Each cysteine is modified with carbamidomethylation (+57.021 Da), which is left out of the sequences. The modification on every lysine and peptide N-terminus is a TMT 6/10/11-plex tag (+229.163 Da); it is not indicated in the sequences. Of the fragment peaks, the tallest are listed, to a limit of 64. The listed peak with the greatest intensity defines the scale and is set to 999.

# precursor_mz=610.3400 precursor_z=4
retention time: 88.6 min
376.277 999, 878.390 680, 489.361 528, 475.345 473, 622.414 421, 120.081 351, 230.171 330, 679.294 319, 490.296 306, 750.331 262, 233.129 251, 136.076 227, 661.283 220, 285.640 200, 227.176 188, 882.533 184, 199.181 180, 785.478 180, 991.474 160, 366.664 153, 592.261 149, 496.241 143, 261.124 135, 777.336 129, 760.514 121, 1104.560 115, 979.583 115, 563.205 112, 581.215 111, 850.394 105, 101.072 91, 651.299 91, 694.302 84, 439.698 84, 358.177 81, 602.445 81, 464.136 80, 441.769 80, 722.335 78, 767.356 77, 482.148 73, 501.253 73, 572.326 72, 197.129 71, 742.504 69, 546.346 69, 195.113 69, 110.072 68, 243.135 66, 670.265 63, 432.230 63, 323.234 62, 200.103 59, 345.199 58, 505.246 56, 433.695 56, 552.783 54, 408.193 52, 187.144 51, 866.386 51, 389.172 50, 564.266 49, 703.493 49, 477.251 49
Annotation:
- 376.277: y_1 +K
- 475.345: y_2 +V
- 622.414: y_3 +F
- 785.478: y_4 +Y
- 882.533: y_5 +P
- 441.769: y_5(2+)
- 979.583: y_6 +P
- 490.296: y_6(2+)
- 345.199: b_1 +D
- 432.230: b_2 +S
- 592.261: b_3 +C
- 679.294: b_4 +S
- 750.331: b_5 +A
- 878.390: b_6 +Q
- 991.474: b_7 +I
- 1104.560: b_8 +L
- 661.283: b_4-H2O
- 564.266: a_3
- 651.299: a_4
- 722.335: a_5
- 850.394: a_6
- 195.113: int. PP
- 199.181: int. IL-CO
- 200.103: int. AQ
- 227.176: int. IL
- 233.129: int. PY-CO
- 243.135: int. LE
- 261.124: int. PY
- 358.177: int. PPY
- 408.193: int. PYF
- 505.246: int. PPYF
- 101.072: immonium Q
- 120.081: immonium F
- 136.076: immonium Y
- 230.171: cleaved tag
Proposed sequence: DSCSAQILILEPPYFVK, 90%
Modified residues: only the fixed ones
Source protein: Titin (Ttn, A2ASS6)
Location: 8837-8853
Species: Mus musculus
Precursor neutral mass: 2437.331 Da

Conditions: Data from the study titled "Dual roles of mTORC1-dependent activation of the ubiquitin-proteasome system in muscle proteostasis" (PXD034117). The sample was obtained from Mus musculus. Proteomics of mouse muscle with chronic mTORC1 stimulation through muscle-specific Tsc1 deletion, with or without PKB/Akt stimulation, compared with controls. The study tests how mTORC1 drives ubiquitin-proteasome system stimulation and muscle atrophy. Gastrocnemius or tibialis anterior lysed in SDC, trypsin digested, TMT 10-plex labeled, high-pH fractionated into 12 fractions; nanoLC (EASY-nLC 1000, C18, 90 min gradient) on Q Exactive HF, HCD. Conditions of this sample: material: skeletal muscle. The peptides come from proteins digested with trypsin. Instrument used: Q Exactive HF.